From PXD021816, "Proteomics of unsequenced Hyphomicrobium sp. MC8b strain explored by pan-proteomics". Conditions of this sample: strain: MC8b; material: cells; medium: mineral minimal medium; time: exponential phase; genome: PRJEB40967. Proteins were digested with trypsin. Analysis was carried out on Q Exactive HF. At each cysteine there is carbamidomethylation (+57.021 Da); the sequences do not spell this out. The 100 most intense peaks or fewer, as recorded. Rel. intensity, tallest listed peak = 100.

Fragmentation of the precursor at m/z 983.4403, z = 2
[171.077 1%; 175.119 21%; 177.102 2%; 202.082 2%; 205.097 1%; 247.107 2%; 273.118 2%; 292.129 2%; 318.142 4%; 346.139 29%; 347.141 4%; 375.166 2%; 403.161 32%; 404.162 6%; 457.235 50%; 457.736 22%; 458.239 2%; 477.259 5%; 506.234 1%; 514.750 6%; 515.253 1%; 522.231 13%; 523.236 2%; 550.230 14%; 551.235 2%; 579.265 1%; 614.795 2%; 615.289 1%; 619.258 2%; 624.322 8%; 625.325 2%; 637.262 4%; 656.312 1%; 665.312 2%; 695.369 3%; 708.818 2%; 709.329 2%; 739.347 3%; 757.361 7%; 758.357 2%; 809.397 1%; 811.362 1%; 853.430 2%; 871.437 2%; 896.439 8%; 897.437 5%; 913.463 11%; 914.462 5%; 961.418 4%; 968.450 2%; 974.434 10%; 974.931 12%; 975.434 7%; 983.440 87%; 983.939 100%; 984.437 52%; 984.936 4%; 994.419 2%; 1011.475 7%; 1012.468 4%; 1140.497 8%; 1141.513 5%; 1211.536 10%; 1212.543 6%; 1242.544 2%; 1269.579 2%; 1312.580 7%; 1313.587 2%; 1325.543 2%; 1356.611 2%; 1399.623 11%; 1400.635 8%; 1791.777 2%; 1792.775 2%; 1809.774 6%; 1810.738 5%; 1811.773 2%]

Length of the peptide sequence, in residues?
Peptide length = 17 residues.

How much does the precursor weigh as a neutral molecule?
It comes to 1964.866 Da, via (m/z − 1.00728) × 2.

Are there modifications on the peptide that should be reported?
Yes, it is modified: cyclisation to pyroglutamate on the N-terminus.

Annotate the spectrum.
175.119 [y1] | 177.102 [int. GF-CO] | 202.082 [int. SN] | 205.097 [int. GF] | 247.107 [a2] | 273.118 [int. SNA] | 292.129 [int. YAG] | 318.142 [a3] | 346.139 [b3] | 347.141 [b3 13C] | 375.166 [a4] | 403.161 [b4] | 404.162 [b4 13C] | 477.259 [y3-NH3] | 506.234 [y8-NH3 2+] | 514.750 [y8 2+] | 515.253 [y8 2+ 13C] | 522.231 [a5] | 523.236 [a5 13C] | 550.230 [b5] | 551.235 [b5 13C] | 579.265 [y9 2+] | 614.795 [y10 2+] | 624.322 [y4-NH3] | 625.325 [y4-NH3 13C] | 637.262 [b6] | 656.312 [y11-H2O 2+] | 665.312 [y11 2+] | 695.369 [y5-NH3] | 809.397 [y6-NH3] | 896.439 [y7-NH3] | 897.437 [y7-NH3 13C] | 913.463 [y7] | 914.462 [y7 13C] | 974.434 [parent-H2O 2+] | 974.931 [parent-H2O 2+ 13C] | 975.434 [parent-H2O 2+ 13C2] | 983.440 [parent 2+] | 983.939 [parent 2+ 13C] | 984.437 [parent 2+ 13C2] | 984.936 [parent 2+ 13C3] | 1140.497 [y9-NH3] | 1211.536 [y10-NH3] | 1212.543 [y10-NH3 13C] | 1312.580 [y11-NH3] | 1313.587 [y11-NH3 13C] | 1399.623 [y12-NH3] | 1400.635 [y12-NH3 13C]

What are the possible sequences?
[Gln->pyro-Glu]-QYAGFSTAEDSNAFYRR, confident, 99%